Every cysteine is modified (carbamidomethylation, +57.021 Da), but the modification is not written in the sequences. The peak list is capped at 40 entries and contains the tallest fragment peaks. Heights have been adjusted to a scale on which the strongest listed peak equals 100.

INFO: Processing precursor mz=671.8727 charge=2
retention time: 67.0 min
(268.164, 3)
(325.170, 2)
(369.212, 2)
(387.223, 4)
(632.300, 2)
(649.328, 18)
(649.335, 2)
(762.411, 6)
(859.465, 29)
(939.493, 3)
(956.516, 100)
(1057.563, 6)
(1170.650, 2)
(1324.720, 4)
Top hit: ATLTPPLPETFR
Posterior probability: 99%
PTMs: none
Theoretical neutral mass: 1341.7293 Da
Source protein: Vitellogenin (LOC100136426, A0A1S3P927)
Ions assigned: y(8) (956.516), y(7) (859.465), y(5) (649.328), y(9) (1057.563), y(6) (762.411), b(4) (387.223), y(8)-NH3 (939.493), b(3)-H2O (268.164), b(4)-H2O (369.212), y(5)-NH3 (632.300), y(10) (1170.650)

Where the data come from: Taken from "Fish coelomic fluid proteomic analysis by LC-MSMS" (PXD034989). Digestion protease: trypsin. Measured on timsTOF Pro.